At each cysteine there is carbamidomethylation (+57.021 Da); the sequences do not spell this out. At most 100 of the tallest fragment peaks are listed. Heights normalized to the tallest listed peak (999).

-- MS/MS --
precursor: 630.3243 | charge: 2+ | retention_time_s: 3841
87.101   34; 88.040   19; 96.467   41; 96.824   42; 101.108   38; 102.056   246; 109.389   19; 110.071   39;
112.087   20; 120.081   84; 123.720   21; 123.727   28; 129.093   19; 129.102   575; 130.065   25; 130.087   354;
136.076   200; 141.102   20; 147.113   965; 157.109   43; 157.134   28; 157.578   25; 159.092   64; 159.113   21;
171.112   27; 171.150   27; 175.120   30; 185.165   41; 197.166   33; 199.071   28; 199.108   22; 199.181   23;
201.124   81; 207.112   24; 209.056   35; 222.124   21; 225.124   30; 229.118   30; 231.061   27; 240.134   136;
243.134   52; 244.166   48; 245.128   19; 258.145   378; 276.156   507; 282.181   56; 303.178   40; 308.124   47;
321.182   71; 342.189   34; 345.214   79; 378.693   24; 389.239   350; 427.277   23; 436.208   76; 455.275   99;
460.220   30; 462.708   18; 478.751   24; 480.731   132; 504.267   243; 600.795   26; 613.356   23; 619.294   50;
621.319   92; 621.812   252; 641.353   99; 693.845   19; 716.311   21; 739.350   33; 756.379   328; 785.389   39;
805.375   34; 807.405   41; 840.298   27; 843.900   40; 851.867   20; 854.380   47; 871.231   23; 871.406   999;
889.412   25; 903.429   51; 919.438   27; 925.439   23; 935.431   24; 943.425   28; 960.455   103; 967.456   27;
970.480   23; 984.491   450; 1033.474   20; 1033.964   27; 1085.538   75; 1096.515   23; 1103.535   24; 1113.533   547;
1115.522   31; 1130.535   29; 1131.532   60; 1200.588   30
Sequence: RANLWDDIEK - near certain
Elemental formula: C55H86N16O18; Error: +2.7 ppm; Share of listed intensity explained: 76%; Cleavages seen: 8 of 9; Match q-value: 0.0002; Measured neutral mass: 1258.634 Da; Order not shown by the fragments: A2-N3
Marked peaks: 147.113 = y1 | 276.156 = y2 | 389.239 = y3 | 504.267 = y4 | 619.294 = y5 | 805.375 = y6 | 1103.535 = y9 | 342.189 = b3 | 455.275 = b4 | 641.353 = b5 | 321.182 = b5++ | 756.379 = b6 | 378.693 = b6++ | 871.406 = b7 | 436.208 = b7++ | 984.491 = b8 | 1113.533 = b9 | 129.102 = y1-H2O | 130.087 = y1-NH3 | 258.145 = y2-H2O | 739.350 = b6-NH3 | 854.380 = b7-NH3 | 967.456 = b8-NH3 | 1096.515 = b9-NH3 | 427.277 = a4 | 613.356 = a5 | 1085.538 = a9 | 621.319 = parent-H2O++ | 621.812 = parent-NH3++ | 201.124 = int. DI-CO | 225.124 = int. IE-H2O | 229.118 = int. DI | 231.061 = int. DD | 243.134 = int. IE | 88.040 = D immonium | 101.108 = K immonium | 102.056 = E immonium | 112.087 = R-NH3 immonium | 159.092 = W immonium

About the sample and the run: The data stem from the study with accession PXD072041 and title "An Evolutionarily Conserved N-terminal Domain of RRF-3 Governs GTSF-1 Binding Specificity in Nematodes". Species listed for the study: Caenorhabditis briggsae and Pristionchus pacificus. Gravid adult lysate immunoprecipitation; short SDS-PAGE run, in-gel trypsin digestion, StageTip desalting; nano-LC C18 94 min gradient on Q Exactive Plus, top 10 data-dependent acquisition, label-free quantification with MaxQuant. Recorded for this sample: material: whole animals (gravid adults); genotype: wild type; treatment: IgG control (rabbit IgG); time: adult; extract: immunoprecipitation. The sample was digested using trypsin. The instrument in this experiment was Q Exactive Plus; ions were fragmented by HCD.